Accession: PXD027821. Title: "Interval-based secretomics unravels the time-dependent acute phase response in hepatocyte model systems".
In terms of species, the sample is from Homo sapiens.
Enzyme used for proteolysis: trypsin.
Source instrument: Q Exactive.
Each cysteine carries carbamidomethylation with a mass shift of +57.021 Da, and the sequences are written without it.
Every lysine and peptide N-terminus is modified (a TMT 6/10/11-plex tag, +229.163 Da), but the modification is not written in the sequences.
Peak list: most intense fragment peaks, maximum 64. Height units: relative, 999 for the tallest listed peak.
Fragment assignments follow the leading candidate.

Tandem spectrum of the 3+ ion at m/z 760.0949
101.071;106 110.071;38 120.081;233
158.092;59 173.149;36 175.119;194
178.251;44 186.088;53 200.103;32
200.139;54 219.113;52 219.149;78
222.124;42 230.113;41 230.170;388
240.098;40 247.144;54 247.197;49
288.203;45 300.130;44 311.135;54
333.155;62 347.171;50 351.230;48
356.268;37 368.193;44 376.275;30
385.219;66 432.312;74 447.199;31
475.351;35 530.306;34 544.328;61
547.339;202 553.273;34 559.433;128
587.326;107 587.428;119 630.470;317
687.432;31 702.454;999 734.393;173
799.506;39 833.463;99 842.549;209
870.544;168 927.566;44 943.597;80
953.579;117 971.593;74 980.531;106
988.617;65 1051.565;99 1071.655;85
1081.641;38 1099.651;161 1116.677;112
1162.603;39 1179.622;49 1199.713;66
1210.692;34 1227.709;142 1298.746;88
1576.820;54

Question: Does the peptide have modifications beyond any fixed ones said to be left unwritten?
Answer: No, there is none to report.

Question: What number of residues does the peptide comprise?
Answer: Residues: 16.

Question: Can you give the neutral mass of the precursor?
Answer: Result 2277.263 Da; calc: (m/z − 1.00728) × 3.

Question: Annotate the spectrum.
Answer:
ion	m/z
y1 +R	175.119
y2 +L	288.203
y4 +QN	530.306
y5 +G	587.326
y6 +F	734.393
y7 +V	833.463
y8 +F	980.531
y9 +A	1051.565
y10 +Q	1179.622
y14	1576.820
b1 +K	587.428
b2 +D	702.454
b3 +P	799.506
b4 +A	870.544
b5 +T	971.593
b6 +Q	1099.651
b7 +Q	1227.709
b8 +A	1298.746
y1-NH3	158.092
y3-NH3	385.219
y10-NH3	1162.603
b5-H2O	953.579
b6-H2O	1081.641
b7-NH3	1210.692
a1	559.433
a4	842.549
a5	943.597
a6	1071.655
a7	1199.713
internal GQ	186.088
internal QA	200.103
internal AF	219.113
internal FV-CO	219.149
internal TQ	230.113
internal FV	247.144
internal GQN	300.130
internal FGQ	333.155
internal QAF	347.171
internal FGQN	447.199
immonium Q	101.071
immonium F	120.081
whole tag	230.170

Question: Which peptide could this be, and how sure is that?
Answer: KDPATQQAFVFGQNLR
Estimated confidence: confident